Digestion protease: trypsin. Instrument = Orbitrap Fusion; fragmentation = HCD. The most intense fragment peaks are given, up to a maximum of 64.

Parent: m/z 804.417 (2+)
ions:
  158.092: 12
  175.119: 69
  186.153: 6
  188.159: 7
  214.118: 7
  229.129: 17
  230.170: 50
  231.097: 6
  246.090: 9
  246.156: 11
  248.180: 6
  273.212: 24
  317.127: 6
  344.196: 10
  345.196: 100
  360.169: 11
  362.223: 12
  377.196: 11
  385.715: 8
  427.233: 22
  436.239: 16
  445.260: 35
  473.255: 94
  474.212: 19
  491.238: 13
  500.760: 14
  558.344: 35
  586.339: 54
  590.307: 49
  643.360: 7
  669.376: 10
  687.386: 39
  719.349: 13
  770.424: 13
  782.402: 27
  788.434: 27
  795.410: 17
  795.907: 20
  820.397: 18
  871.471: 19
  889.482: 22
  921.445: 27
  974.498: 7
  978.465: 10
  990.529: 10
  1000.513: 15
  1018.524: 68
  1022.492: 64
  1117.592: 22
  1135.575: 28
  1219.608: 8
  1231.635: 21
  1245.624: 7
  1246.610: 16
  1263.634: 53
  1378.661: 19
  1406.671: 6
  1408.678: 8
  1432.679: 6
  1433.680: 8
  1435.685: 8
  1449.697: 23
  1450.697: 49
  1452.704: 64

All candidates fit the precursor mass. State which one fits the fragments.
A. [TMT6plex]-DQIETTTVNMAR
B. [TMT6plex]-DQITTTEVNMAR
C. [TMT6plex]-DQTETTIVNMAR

B

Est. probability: 99%
Peak annotations: 345.196 = b1; 473.255 = b2; 175.119 = y1; 1018.524 = b7; 1022.492 = y9; 586.339 = b3; 1263.634 = y11; 230.170 = cleaved tag; 590.307 = y5; 687.386 = b4; 445.260 = a2; 558.344 = a3; 1135.575 = y10; 788.434 = b5; 921.445 = y8; 889.482 = b6; 1117.592 = b8; 1231.635 = b9; 795.907 = parent-NH3++; 474.212 = y4-NH3; 871.471 = b6-H2O; 820.397 = y7; 795.410 = parent-H2O++; 229.129 = y2-NH3; 1246.610 = y11-NH3; 1000.513 = b7-H2O; 719.349 = y6; 491.238 = y4; 770.424 = b5-H2O; 158.092 = y1-NH3; 246.156 = y2; 360.169 = y3-NH3; 377.196 = y3; 990.529 = a7; 669.376 = b4-H2O; 246.090 = internal-NM; 214.118 = internal-VN; 1245.624 = y11-H2O; 231.097 = internal-TE; 317.127 = internal-NMA